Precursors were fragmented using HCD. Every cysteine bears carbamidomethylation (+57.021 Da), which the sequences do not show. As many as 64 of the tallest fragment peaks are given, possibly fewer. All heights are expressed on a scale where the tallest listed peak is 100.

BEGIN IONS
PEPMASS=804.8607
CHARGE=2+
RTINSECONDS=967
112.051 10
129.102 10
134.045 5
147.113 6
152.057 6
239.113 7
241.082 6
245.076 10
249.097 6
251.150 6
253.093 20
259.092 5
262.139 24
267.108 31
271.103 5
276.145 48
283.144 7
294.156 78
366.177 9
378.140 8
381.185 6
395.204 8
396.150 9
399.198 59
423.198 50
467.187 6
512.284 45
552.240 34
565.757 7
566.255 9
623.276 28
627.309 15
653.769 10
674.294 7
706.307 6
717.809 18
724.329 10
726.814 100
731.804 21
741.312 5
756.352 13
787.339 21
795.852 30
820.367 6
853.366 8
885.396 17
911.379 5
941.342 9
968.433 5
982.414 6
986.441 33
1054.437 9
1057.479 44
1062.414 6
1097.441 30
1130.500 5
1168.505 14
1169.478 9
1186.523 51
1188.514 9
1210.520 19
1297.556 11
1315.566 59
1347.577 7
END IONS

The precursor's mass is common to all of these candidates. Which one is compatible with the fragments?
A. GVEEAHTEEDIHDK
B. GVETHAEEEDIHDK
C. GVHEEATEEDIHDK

Select C (GVHEEATEEDIHDK). For the b and y ions, the match counts are 18 for A, 16 for B and 24 for C.

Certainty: high
Ions assigned: 129.102 (a_2), 147.113 (y_1), 239.113 (internal HE-CO), 241.082 (internal EE-H2O), 245.076 (internal ED), 249.097 (internal HE-H2O), 251.150 (internal IH), 253.093 (internal HD), 259.092 (internal EE), 262.139 (y_2), 267.108 (internal HE), 276.145 (b_3-H2O), 294.156 (b_3), 366.177 (internal VHE), 378.140 (internal HEE-H2O), 381.185 (y_3-H2O), 395.204 (a_4), 396.150 (internal HEE), 399.198 (y_3), 423.198 (b_4), 467.187 (internal HEEA), 512.284 (y_4), 552.240 (b_5), 623.276 (b_6), 627.309 (y_5), 674.294 (b_12++), 717.809 (y_12-H2O++), 724.329 (b_7), 726.814 (y_12++), 731.804 (b_13++), 756.352 (y_6), 795.852 (prec-H2O++), 853.366 (b_8), 885.396 (y_7), 968.433 (y_8-H2O), 982.414 (b_9), 986.441 (y_8), 1057.479 (y_9), 1097.441 (b_10), 1168.505 (y_10-H2O), 1186.523 (y_10), 1210.520 (b_11), 1297.556 (y_11-H2O), 1315.566 (y_11), 1347.577 (b_12)